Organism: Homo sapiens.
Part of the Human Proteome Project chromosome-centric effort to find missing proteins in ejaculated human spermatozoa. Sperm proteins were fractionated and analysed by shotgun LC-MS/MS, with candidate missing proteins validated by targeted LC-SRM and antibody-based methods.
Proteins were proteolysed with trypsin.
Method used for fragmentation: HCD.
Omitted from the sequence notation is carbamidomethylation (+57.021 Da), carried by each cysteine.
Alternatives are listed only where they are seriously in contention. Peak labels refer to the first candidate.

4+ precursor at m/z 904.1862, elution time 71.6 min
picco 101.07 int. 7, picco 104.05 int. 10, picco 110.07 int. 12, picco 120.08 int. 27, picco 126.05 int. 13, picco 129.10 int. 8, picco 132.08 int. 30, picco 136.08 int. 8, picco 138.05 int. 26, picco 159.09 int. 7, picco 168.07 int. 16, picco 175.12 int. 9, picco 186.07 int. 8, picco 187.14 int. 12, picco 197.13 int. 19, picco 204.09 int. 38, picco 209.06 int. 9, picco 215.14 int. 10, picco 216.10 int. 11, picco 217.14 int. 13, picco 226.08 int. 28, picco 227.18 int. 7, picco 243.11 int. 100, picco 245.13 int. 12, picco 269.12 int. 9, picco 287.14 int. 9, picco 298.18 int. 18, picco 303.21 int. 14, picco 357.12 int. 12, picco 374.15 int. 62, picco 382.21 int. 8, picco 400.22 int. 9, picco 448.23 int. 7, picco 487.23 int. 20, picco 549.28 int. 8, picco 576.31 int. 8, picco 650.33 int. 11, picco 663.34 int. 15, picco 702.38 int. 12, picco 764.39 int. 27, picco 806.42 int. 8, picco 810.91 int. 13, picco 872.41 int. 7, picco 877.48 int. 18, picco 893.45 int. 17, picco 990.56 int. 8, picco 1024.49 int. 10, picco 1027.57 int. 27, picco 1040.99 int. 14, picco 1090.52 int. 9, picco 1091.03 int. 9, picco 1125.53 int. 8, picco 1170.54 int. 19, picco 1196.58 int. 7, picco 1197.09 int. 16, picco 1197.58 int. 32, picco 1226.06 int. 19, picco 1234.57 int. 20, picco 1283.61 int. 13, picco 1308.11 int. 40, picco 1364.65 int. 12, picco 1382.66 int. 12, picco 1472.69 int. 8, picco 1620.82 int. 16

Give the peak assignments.
mz,ion
101.07,imm Q
104.05,imm M
110.07,imm H
120.08,imm F
129.10,y(1)-H2O
136.08,imm Y
187.14,internal TL-CO
197.13,internal TL-H2O
215.14,internal TL
216.10,internal NT
217.14,internal MI-CO
226.08,b(2)-NH3
227.18,internal IL
243.11,b(2)
245.13,internal MI
269.12,internal ANT-H2O
287.14,internal ANT
303.21,y(2)
357.12,b(3)-NH3
374.15,b(3)
400.22,internal LANT
487.23,b(4)
576.31,y(5)
663.34,y(6)
764.39,y(7)
810.91,y(14) 2+
872.41,y(21) 3+
877.48,y(8)
990.56,y(9)
1040.99,y(17) 2+
1090.52,y(18) 2+
1170.54,y(19) 2+
1226.06,y(20)-NH3 2+
1234.57,y(20) 2+
1308.11,y(21) 2+
1364.65,y(22) 2+
1620.82,y(14)

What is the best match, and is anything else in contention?
NQMILANTLFQCVCYHPEEFQIITSGTDRK (0.99)

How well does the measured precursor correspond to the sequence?
m/z (calc) = 904.1864; error = -0.2 ppm.

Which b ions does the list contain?
b2, b3 and b4.

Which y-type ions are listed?
y2, y5, y6, y7, y8, y9, y14, y17, y18, y19, y20, y21 and y22.